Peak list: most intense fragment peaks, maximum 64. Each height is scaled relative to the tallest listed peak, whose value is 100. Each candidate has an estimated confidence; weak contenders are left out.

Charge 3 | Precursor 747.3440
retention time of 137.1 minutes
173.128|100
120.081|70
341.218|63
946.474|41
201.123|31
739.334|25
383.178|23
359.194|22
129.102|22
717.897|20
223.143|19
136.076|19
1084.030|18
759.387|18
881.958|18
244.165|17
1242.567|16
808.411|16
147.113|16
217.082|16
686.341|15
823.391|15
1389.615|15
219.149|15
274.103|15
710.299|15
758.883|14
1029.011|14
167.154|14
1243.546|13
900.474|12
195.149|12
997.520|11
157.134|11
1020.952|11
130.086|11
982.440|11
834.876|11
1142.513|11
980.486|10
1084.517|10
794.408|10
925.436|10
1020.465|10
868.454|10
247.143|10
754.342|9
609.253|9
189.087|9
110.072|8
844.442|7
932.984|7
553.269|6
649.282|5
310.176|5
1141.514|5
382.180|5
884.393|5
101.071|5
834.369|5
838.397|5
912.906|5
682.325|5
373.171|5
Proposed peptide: SLSEGVFMFTSESVGEGHPDK (confidence 0.99)
Modifications: none
Molecular formula: C97H146N24O35S
Calculated monoisotopic mass: 2239.0103 Da
Matched intensity: 40%
Bonds covered: 12 of 20
Protein match: S-adenosylmethionine synthase isoform type-1 (MAT1A, Q00266)
Precursor neutral mass: 2239.010 Da
Residues whose order the peaks leave open: S1-L2, S3-V6, F7-M8, S11-E12, G17-H18, P19-D20
Assignments: 147.113 [y1], 359.194 [y3], 553.269 [y5], 682.325 [y6], 739.334 [y7], 838.397 [y8], 925.436 [y9], 1141.514 [y11], 1242.567 [y12], 1389.615 [y13], 834.369 [y15(2+)], 1020.465 [y19(2+)], 201.123 [b2], 129.102 [y1-18], 130.086 [y1-17], 173.128 [a2], 274.103 [int. SEG], 373.171 [int. SEGV], 110.072 [Imm-H], 120.081 [Imm-F]

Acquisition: The sample is from Homo sapiens. Sample conditions: method: Q Exactive, LC-MS/MS. Fragmentation type: HCD.